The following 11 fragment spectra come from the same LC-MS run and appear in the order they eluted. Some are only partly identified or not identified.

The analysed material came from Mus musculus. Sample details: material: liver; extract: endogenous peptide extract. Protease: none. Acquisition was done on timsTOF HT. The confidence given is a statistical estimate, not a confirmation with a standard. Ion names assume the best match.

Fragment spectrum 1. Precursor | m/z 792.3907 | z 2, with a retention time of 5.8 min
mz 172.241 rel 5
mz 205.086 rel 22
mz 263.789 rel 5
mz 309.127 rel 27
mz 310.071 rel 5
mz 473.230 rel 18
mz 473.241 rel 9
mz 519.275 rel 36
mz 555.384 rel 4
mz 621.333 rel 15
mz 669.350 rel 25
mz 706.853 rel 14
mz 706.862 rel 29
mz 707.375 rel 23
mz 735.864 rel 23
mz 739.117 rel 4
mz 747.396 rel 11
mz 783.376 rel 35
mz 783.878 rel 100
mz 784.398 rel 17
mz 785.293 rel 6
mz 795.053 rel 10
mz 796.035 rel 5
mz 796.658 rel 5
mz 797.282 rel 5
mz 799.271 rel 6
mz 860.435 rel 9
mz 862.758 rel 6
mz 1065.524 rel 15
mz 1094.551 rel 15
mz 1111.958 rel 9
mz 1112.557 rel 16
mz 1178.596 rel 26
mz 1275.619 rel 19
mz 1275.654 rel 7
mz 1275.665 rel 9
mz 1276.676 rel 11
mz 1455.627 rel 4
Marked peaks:
b3+: 309.13
y4+: 473.23
b5+: 519.28
y12++: 706.85
prec-H2O++: 783.38
prec-NH3++: 783.88
b8+: 860.44
y9+: 1065.52
y10+: 1178.60
y11+: 1275.65
Putative peptide: NGHPILNNNHPKND [0.90]
Monoisotopic mass: 1582.7601 Da; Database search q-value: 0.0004; Residues whose order the peaks leave open: N1-G2, L6-N8, N9-H10, P11-D14

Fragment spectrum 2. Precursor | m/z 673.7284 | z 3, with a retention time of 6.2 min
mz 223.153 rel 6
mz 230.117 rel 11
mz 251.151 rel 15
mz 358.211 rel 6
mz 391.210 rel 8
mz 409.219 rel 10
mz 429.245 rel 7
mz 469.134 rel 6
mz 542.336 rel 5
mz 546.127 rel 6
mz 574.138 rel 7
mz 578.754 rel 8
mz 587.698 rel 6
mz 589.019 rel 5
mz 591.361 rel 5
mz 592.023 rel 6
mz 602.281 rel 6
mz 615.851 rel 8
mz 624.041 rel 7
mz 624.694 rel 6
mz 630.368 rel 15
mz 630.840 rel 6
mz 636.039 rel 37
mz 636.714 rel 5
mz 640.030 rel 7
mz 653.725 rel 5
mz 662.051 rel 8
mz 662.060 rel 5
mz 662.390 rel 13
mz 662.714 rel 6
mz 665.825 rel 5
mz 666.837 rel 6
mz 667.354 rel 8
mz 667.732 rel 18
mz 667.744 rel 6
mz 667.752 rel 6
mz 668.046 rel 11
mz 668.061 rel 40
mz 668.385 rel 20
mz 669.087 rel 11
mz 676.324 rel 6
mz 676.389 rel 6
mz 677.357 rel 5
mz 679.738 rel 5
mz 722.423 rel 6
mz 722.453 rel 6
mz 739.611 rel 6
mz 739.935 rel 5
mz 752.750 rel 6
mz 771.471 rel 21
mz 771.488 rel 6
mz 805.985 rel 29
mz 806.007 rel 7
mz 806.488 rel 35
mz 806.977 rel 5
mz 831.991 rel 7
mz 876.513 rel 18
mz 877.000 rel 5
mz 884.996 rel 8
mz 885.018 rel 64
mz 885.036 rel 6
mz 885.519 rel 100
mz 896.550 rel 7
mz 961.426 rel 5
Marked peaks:
a2+: 223.15
y2+: 230.12
b2+: 251.15
y3+: 358.21
b4-H2O+: 391.21
b4+: 409.22
y4+: 429.25
y5+: 542.34
b12-H2O++: 615.85
y18+++: 636.04
prec-H2O+++: 667.73
prec-NH3+++: 668.05
prec-NH3+++ M+1: 668.39
b7+: 676.39
y7+: 771.47
y15++: 805.99
y15++ M+1: 806.49
y17-NH3++: 876.51
y17++: 885.02
y17++ M+1: 885.52
Putative peptide: LHSAPAVQTKSKKTLAKPN [0.90]
Monoisotopic mass: 2018.1637 Da; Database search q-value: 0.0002; Residues whose order the peaks leave open: S3-A4, P5-V7, Q8-K12, K13-T14, P18-N19

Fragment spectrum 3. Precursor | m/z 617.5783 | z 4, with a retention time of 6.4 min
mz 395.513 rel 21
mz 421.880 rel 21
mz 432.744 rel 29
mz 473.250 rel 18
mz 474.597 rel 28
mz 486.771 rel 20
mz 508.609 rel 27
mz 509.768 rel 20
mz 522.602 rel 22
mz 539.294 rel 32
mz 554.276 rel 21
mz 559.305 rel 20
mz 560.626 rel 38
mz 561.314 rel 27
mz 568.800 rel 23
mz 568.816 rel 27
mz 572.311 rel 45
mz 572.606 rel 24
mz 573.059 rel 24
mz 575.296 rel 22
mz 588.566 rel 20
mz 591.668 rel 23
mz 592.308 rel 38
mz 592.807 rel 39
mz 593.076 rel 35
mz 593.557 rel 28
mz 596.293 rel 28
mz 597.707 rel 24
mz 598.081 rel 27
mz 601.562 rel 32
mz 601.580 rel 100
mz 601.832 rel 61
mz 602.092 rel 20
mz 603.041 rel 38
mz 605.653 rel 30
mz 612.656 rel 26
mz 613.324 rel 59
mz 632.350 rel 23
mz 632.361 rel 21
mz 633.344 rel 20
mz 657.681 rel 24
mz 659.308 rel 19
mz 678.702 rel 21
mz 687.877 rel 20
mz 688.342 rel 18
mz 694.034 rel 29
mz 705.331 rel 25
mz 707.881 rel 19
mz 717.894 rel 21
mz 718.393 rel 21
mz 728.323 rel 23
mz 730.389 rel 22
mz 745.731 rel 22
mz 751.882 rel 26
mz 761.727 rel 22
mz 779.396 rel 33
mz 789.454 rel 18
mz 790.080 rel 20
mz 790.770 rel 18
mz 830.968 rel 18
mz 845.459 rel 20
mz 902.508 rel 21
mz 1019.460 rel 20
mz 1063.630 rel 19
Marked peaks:
b4-NH3+: 473.25
b9-H2O++: 509.77
b14+++: 522.60
b5+: 561.31
y20++++: 592.81
prec-CH4SO++++: 601.58
prec-CH4SO++++ M+1: 601.83
y15+++: 612.66
prec-NH3++++: 613.32
b6+: 632.35
y11++: 687.88
y12-NH3++: 707.88
b19+++: 745.73
b7+: 779.40
y20+++: 790.08
y7+: 902.51
Putative peptide: VARYAAM(ox)KEGSQEKIYKKHDV [0.90]
Monoisotopic mass: 2466.2689 Da; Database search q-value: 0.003; Residues whose order the peaks leave open: A2-A5, K8-G10, S11-K14, I15-H19, D20-V21

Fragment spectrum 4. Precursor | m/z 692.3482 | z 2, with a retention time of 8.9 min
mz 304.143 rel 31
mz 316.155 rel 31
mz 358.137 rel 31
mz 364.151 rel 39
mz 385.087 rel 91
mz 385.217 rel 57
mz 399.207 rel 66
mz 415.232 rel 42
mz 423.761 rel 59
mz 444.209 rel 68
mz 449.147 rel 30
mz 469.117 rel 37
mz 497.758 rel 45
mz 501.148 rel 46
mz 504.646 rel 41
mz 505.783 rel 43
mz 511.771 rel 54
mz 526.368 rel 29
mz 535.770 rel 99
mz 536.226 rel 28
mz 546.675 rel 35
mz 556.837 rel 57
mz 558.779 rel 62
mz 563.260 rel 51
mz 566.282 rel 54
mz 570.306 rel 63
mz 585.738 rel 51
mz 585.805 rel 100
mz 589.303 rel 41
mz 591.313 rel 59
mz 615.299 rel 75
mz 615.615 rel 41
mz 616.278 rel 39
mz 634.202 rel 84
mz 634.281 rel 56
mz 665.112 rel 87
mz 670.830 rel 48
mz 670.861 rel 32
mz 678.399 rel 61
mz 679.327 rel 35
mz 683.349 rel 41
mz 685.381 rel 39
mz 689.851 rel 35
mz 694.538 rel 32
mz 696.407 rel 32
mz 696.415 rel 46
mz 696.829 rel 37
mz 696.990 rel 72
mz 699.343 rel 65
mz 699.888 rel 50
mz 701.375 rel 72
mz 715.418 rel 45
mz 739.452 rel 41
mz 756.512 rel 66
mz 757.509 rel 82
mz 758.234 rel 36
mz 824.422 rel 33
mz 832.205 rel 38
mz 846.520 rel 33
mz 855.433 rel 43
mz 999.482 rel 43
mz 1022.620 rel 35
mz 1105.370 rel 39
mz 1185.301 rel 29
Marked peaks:
b3+: 316.16
y3+: 385.22
b4+: 444.21
y6+: 570.31
prec-H2O++: 683.35
b10+: 999.48
Putative peptide: DVTQEQLGGAKTH [0.85]
Monoisotopic mass: 1382.6790 Da; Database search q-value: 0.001; Residues whose order the peaks leave open: D1-T3, E5-L7, G8-A10, K11-H13

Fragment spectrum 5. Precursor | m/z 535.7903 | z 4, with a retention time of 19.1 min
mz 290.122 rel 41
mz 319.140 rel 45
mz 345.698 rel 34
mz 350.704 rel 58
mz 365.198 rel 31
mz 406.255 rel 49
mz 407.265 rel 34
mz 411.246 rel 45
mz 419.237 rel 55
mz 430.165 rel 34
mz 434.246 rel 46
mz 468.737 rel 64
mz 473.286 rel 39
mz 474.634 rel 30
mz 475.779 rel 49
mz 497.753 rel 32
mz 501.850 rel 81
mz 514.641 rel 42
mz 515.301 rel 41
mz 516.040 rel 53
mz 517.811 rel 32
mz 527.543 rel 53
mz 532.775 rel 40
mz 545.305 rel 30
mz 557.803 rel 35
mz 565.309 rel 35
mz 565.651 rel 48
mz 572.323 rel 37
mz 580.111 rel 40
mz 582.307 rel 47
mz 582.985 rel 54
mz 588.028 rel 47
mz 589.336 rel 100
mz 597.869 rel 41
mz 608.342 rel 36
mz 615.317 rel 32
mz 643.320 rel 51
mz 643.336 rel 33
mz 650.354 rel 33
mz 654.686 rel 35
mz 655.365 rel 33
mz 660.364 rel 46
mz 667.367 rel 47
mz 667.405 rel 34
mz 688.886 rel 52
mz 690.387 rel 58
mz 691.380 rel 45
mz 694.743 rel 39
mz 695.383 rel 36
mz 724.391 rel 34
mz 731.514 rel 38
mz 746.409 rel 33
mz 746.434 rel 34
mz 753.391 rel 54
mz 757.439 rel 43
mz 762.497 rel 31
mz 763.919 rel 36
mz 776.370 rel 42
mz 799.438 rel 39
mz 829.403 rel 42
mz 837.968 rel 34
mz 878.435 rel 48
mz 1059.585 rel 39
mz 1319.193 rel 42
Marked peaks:
b3+: 319.14
y6++: 345.70
y5+: 589.34
b6+: 615.32
b13++: 660.36
y6+: 690.39
y8+: 878.44
Putative peptide: NGFPKAHLIVANGMTDKKAQ [0.90]
Monoisotopic mass: 2139.1259 Da; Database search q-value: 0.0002; Residues whose order the peaks leave open: N1-F3, P4-A6, H7-N12, D16-Q20

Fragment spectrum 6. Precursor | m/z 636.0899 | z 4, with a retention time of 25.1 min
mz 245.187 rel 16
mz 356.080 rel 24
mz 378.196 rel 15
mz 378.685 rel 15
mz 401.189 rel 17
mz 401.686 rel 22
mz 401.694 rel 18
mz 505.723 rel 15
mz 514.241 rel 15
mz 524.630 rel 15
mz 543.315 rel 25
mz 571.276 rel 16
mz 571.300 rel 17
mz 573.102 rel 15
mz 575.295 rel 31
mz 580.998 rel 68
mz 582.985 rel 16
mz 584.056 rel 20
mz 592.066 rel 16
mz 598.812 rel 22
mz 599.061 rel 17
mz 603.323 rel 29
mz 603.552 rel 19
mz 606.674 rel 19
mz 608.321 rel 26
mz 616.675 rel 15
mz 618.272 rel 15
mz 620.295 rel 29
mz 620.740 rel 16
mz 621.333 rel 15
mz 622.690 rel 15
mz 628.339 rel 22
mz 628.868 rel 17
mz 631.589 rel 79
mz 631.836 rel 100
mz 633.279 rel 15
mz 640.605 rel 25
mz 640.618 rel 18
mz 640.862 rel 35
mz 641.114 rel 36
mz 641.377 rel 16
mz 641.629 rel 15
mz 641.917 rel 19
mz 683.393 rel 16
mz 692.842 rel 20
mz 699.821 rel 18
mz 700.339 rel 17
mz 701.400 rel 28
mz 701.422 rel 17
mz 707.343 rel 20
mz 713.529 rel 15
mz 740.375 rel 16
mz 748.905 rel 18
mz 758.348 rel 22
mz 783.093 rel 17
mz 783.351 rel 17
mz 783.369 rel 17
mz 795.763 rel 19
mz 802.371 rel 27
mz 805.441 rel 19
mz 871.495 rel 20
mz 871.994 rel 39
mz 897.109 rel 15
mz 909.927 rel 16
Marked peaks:
y2+: 245.19
b6++: 401.19
b6++ M+1: 401.69
b8-NH3++: 505.72
b8++: 514.24
y15+++: 581.00
b5-H2O+: 620.30
prec-H2O++++: 631.59
prec-NH3++++: 631.84
b11++: 699.82
y12++: 701.40
b6-H2O+: 783.35
Putative peptide: EHRSQYPEIEEVVSKKDNKLL [0.90]
Monoisotopic mass: 2540.3235 Da; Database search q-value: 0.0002; Residues whose order the peaks leave open: E1-Y6, P7-E8, V12-K19

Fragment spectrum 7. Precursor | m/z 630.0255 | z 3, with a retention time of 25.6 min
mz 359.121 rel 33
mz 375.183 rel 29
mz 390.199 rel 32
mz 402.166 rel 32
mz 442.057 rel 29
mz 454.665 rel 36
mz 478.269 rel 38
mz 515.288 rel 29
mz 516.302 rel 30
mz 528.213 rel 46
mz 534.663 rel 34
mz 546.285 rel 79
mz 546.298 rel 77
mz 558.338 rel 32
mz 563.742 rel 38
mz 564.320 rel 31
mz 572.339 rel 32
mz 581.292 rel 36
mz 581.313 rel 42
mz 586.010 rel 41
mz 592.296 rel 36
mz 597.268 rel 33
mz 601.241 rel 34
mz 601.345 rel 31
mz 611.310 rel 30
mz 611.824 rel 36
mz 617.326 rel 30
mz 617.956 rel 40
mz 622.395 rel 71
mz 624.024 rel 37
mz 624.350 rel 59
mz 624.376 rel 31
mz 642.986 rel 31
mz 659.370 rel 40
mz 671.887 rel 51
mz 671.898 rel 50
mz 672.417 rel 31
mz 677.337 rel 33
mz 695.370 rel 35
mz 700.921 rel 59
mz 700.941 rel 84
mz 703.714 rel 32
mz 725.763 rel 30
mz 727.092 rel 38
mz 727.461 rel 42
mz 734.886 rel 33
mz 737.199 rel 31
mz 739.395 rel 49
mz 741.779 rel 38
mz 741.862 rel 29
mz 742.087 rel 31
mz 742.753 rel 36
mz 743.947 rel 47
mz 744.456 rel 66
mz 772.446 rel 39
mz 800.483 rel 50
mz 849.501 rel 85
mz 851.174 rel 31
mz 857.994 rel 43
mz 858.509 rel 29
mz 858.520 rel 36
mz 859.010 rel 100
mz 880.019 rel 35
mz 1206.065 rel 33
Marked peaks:
y3+: 390.20
b3+: 402.17
b9++: 515.29
b5-H2O+: 528.21
y5+: 546.29
y10++: 558.34
y16+++: 572.34
y11++: 622.40
prec-H2O+++: 624.02
prec-NH3+++: 624.35
y6+: 659.37
b12++: 671.89
y14++: 743.95
y7+: 772.45
y15++: 800.48
y16-NH3++: 849.50
y16++: 857.99
Putative peptide: (ac)-MDLSGVKKKSLLGVKEN [0.99]
Monoisotopic mass: 1887.0499 Da; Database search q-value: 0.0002; Residues whose order the peaks leave open: S4-V6, G13-V14, K15-N17

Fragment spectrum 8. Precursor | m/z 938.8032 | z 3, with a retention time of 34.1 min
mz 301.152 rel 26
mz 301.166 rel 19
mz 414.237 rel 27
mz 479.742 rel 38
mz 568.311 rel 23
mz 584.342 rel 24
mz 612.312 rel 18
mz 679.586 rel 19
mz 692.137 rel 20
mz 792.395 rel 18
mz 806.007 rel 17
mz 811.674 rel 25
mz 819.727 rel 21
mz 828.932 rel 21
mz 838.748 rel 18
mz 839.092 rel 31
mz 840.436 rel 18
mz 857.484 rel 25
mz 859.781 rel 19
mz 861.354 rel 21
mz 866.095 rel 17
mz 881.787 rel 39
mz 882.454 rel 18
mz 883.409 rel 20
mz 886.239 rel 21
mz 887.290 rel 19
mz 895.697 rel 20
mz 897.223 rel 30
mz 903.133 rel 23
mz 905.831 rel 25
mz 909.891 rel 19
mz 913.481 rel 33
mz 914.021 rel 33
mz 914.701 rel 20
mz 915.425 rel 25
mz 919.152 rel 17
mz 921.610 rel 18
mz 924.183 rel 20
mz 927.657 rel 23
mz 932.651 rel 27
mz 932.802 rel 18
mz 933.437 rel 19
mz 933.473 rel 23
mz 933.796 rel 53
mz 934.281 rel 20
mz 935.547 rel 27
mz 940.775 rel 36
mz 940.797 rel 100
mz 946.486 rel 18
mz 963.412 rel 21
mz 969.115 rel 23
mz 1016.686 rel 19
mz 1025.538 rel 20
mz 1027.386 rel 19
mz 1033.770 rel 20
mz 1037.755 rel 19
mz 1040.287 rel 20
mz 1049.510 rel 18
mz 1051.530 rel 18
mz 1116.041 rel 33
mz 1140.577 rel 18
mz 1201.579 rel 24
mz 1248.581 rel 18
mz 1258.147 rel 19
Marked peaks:
b3+: 301.15
b4+: 414.24
y7++: 479.74
b6+: 584.34
prec-H2O+++: 932.80
y18++: 1116.04
y9-H2O+: 1140.58
Putative peptide: ATQIGIEWNM(ox)SPVGRVTPKEWRDQ [0.60]

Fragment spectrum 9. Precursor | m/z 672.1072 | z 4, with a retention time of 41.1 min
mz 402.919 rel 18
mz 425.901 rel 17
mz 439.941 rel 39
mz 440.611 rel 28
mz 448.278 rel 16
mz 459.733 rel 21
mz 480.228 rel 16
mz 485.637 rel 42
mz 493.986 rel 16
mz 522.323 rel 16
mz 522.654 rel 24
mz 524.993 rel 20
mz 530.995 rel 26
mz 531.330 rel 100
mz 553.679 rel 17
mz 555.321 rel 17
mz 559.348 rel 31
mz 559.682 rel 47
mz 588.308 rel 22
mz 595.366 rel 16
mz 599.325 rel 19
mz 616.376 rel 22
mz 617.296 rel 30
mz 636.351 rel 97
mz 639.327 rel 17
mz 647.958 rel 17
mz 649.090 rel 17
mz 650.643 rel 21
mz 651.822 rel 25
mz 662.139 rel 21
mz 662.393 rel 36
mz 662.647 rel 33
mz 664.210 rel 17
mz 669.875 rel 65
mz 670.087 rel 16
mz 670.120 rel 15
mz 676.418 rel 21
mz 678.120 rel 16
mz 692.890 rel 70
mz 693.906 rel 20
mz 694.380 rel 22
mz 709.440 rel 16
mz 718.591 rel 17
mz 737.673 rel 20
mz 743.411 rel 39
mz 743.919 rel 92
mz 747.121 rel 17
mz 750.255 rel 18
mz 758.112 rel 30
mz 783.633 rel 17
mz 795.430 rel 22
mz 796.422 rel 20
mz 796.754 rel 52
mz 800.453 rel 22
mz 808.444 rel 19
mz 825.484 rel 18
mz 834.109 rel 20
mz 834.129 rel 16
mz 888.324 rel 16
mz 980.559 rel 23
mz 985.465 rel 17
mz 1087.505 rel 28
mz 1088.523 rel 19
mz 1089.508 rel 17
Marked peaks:
y5+: 595.37
y11++: 636.35
y12++: 692.89
y13++: 743.41
y21+++: 796.42
y21+++ M+1: 796.75
y22+++: 834.11
y9+: 980.56
b10+: 1087.51
Putative peptide: GQLPKFEDGDLTLYQSNAILRHLG [0.90]
Monoisotopic mass: 2684.3922 Da; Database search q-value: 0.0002; Residues whose order the peaks leave open: G1-Q2, P4-D10, Y14-Q15, S16-I19, L20-G24

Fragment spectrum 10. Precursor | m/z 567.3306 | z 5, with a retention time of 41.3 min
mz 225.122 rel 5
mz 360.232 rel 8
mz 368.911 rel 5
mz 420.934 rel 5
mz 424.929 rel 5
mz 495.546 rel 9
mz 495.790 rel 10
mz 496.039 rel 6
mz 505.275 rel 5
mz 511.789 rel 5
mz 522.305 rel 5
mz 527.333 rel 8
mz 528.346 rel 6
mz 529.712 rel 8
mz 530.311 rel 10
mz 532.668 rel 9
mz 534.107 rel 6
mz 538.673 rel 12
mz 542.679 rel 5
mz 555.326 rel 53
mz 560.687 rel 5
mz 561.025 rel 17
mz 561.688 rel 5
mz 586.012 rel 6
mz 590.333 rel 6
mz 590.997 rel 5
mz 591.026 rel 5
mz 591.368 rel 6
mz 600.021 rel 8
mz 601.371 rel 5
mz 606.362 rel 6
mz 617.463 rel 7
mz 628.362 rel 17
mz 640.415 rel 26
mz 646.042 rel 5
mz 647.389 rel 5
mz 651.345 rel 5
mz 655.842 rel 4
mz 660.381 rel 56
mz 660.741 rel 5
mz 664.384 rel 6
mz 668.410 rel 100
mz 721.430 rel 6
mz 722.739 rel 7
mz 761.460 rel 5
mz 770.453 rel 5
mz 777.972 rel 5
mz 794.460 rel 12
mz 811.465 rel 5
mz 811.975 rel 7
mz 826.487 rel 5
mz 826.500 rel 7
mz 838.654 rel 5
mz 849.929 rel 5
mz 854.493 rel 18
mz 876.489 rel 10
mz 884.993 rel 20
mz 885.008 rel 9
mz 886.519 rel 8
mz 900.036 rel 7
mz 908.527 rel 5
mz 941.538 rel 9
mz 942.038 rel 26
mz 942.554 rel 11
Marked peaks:
y8++: 505.28
y13+++: 522.31
a5+: 527.33
b5+: 555.33
y15+++: 590.33
int PLFGGR: 628.36
a6+: 640.42
y17+++: 660.38
b6+: 668.41
y14++: 811.47
a7+: 826.50
b7+: 854.49
y15-NH3++: 876.49
y15++: 884.99
y16++: 941.54
Putative peptide: RVLGELWPLFGGRLTKPERGKLFY [0.90]
Monoisotopic mass: 2831.5963 Da; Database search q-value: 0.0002; Residues whose order the peaks leave open: R1-E5, G12-K16, P17-Y24

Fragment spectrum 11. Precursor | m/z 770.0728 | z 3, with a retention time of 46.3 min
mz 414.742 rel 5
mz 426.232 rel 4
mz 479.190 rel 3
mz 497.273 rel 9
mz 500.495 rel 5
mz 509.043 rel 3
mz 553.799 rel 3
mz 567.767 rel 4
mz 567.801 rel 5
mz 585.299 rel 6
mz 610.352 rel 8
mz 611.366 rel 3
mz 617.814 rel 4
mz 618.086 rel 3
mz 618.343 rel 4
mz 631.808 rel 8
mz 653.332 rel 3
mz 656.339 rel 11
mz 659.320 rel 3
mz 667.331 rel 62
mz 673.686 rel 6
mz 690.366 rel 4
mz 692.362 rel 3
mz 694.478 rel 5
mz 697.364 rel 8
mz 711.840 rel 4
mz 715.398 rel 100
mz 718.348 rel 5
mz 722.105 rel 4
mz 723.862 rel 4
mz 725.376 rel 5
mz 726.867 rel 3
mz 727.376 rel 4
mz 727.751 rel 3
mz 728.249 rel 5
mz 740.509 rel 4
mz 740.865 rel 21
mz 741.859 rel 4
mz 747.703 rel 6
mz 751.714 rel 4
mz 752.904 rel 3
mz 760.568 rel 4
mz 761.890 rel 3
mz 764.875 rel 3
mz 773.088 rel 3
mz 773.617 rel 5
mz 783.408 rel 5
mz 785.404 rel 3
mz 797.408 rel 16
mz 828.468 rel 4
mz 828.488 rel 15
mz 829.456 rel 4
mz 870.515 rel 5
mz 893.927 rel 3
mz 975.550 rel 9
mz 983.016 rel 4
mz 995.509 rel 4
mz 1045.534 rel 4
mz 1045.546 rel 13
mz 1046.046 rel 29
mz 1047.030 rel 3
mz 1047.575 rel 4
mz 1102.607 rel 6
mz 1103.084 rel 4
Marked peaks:
y8++: 414.74
int PEAK: 426.23
int YWE: 479.19
int PEAKA: 497.27
b5+: 585.30
int PEAKAI: 610.35
y6+: 618.34
b10++: 631.81
b6+: 656.34
b11++: 667.33
y7+: 715.40
b12++: 740.87
b13++: 797.41
y8+: 828.49
y9+: 975.55
y17++: 983.02
b18++: 1045.53
Putative peptide: SQQQLAKYWEAFLPEAKAIS [0.90]
Monoisotopic mass: 2307.1899 Da; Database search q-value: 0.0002; Residues whose order the peaks leave open: S1-Q3, Q4-L5, K7-E10, E15-A18, I19-S20